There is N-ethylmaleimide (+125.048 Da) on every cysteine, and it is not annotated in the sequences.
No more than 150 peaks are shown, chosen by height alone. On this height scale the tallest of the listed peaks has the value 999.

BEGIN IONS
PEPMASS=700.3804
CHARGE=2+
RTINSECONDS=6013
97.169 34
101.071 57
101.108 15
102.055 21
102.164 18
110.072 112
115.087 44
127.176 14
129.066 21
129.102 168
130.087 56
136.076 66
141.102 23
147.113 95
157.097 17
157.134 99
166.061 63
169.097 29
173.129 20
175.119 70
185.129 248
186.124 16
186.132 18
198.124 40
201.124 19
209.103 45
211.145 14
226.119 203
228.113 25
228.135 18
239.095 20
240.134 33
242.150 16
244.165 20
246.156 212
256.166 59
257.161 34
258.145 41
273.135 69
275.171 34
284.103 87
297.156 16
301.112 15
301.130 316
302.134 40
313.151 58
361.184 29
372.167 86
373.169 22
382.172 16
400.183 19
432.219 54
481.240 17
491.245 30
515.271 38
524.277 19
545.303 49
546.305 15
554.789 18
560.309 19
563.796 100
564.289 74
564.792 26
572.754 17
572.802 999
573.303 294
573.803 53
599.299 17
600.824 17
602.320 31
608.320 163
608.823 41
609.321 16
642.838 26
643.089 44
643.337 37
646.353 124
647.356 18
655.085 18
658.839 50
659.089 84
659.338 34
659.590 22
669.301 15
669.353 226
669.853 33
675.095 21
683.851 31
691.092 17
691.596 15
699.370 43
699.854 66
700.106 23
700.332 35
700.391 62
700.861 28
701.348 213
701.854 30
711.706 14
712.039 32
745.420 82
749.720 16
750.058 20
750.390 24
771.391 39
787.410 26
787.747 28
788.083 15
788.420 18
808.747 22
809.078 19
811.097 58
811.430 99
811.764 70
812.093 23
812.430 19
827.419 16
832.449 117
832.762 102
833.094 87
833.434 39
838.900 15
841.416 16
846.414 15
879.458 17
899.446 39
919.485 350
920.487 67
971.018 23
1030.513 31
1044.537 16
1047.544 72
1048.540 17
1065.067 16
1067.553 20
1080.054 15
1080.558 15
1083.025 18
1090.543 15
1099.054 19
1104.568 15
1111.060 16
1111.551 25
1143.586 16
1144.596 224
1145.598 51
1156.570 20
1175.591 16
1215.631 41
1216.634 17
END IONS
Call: LAAPQSSVTLADAR
Reliability: 99%
Molecular formula: C59H102N18O21
Calculated monoisotopic mass: 1398.7467 Da
Error: -0.3 ppm
Organism: Drosophila melanogaster
Precursor neutral mass: 1398.746 Da
Ion assignments:
mz,ion
101.07,immonium Q
141.10,int AP-CO
157.13,a(2)
169.10,int AP
173.13,int VT-CO
175.12,y(1)
185.13,b(2)
186.13,b(2) isotope
198.12,int PQ-CO
201.12,int VT
226.12,int PQ
240.13,int AAP
246.16,y(2)
256.17,b(3)
297.16,int APQ
313.15,int PQS
361.18,y(3)
400.18,int PQSS
432.22,y(4)
515.27,y(10)-H2O++
524.28,y(10)++
545.30,y(5)
546.31,y(5) isotope
563.80,y(11)-H2O++
564.29,y(11)-NH3++
564.79,y(11)-NH3++ isotope
572.80,y(11)++
573.30,y(11)++ isotope
573.80,y(11)++ 2nd isotope
608.32,y(12)++
608.82,y(12)++ isotope
609.32,y(12)++ 2nd isotope
646.35,y(6)
647.36,y(6) isotope
745.42,y(7)
832.45,y(8)
919.49,y(9)
920.49,y(9) isotope
1030.51,y(10)-NH3
1047.54,y(10)
1048.54,y(10) isotope
1144.60,y(11)
1145.60,y(11) isotope
1215.63,y(12)
1216.63,y(12) isotope

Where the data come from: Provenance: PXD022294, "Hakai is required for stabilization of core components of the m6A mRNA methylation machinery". This sample is of Drosophila melanogaster origin. Recorded for this sample: strain: S2R+; material: cells; genotype: control knockdown (lacZ dsRNA). Digest: trypsin. Instrument: Q Exactive Plus; fragmentation: HCD.